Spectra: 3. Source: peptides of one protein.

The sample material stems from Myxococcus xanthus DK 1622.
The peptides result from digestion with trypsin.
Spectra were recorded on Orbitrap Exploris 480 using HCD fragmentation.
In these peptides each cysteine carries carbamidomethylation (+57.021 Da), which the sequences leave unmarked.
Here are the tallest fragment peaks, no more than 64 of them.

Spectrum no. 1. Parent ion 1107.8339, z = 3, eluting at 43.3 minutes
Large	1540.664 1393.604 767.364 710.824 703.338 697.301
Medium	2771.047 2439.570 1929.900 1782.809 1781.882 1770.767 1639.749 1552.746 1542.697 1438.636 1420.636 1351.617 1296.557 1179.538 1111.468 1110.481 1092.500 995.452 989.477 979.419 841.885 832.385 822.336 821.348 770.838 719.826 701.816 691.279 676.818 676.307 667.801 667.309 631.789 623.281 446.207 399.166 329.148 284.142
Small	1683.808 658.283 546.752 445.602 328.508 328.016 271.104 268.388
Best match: PGGFSPDYSALSTASLMVFPWDYEPSTGDAR
Posterior probability: 0.99
Ions assigned: 284.142: internal PW; 399.166: internal PWD; 446.207: b5; 658.283: b7; 697.301: y12++; 703.338: y7; 770.838: y13++; 821.348: b8; 832.385: y8; 979.419: b10; 995.452: y9; 1092.500: b11; 1110.481: y10; 1179.538: b12; 1296.557: y11; 1351.617: b14; 1393.604: y12; 1420.636: b15-H2O; 1438.636: b15; 1540.664: y13; 1639.749: y14; 1770.767: y15

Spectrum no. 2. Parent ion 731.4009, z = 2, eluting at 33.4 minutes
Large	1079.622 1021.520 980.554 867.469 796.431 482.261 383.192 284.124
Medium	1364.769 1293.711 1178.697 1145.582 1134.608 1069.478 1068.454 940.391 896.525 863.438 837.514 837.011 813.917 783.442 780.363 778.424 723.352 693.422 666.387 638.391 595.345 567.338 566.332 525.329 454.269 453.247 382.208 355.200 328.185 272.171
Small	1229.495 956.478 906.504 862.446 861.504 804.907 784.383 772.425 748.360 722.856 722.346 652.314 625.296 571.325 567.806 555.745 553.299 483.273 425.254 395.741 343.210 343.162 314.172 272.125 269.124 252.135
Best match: PADVVLAPQVEAPR
Posterior probability: 0.90
Ions assigned: 272.171: y2; 284.124: b3; 314.172: internal DVV; 343.210: y3; 355.200: a4; 383.192: b4; 454.269: a5; 482.261: b5; 571.325: y5; 595.345: b6; 638.391: a7; 666.387: b7; 778.424: y7-H2O; 796.431: y7; 867.469: y8; 980.554: y9; 1079.622: y10; 1178.697: y11; 1293.711: y12; 1364.769: y13

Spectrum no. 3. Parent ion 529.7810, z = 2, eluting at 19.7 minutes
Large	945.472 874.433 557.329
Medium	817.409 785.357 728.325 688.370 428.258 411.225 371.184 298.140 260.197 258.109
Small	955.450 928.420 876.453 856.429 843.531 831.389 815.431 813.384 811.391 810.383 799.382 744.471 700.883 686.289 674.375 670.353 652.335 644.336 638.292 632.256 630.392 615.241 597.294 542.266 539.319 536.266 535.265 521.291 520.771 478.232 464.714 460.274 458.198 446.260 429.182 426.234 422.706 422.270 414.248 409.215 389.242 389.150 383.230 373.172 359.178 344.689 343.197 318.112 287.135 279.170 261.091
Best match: LAGEMPAELK
Posterior probability: 0.99
Ions assigned: 258.109: internal AGE; 260.197: y2; 261.091: internal EM; 279.170: y5++; 298.140: internal PAE; 318.112: internal GEM; 344.689: y6++; 389.150: internal AGEM; 389.242: y3; 409.215: y7++; 411.225: internal PAEL; 429.182: internal EMPA; 460.274: y4; 520.771: precursor-H2O++; 539.319: y5-H2O; 557.329: y5; 670.353: y6-H2O; 688.370: y6; 817.409: y7; 856.429: y8-H2O; 874.433: y8; 945.472: y9

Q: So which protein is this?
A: Phosphoribosyl transferase domain protein (MXAN_1075, Q1DDD8).

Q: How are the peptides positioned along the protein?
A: PADVVLAPQVEAPR (52-65), LAGEMPAELK (157-166), PGGFSPDYSALSTASLMVFPWDYEPSTGDAR (207-237).

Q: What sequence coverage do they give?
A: Of the 247 residues in the protein, the peptides cover 55, or 22%.